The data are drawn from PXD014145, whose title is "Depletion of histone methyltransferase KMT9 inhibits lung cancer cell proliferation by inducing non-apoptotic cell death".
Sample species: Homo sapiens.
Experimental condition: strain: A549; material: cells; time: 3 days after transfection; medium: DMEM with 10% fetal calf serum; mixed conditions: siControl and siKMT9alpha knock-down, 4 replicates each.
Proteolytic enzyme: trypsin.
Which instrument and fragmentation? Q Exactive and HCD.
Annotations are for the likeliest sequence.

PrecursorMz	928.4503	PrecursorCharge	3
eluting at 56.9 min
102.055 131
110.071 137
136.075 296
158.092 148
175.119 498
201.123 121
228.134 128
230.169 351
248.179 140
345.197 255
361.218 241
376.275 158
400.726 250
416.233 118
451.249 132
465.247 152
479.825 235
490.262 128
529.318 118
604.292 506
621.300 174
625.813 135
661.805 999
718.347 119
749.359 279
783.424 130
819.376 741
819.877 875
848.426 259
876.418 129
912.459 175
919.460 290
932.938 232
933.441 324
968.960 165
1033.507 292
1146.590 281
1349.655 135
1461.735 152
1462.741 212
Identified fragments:
* 175.119 = y_1+
* 361.218 = y_3+
* 490.262 = y_4+
* 621.300 = y_5+
* 749.359 = y_6+
* 848.426 = y_7+
* 919.460 = y_8+
* 1033.507 = y_9+
* 1146.590 = y_10+
* 1461.735 = y_13+
* 345.197 = b_1+
* 416.233 = b_2+
* 529.318 = b_3+
* 400.726 = b_5++
* 465.247 = b_6++
* 604.292 = b_8++
* 661.805 = b_9++
* 718.347 = b_10++
* 819.376 = b_12++
* 932.938 = b_14++
* 158.092 = y_1-NH3+
* 783.424 = b_5-NH3+
* 912.459 = b_6-NH3+
* 201.123 = internal LS
* 228.134 = internal LN
* 102.055 = imm E
* 136.075 = imm Y
* 230.169 = whole tag
* 819.877 = b_12++ M+1
* 933.441 = b_14++ M+1
* 1462.741 = y_13+ M+1
Best candidate: (tmt)-DALRDEYDDLSDLNAVQMESVR - 0.99
Mods: a TMT 6/10/11-plex tag on the N-terminus
Formula: C113[13C]4H188N31[15N]O44S
Precursor error: +0.3 ppm
Explained intensity: 87%
From protein: Membrane-associated progesterone receptor component 2 (PGRMC2, O15173)
Position in protein: 163-184
Order taken from the database: R4-D5, Y7-D8, S11-D12, S20-V21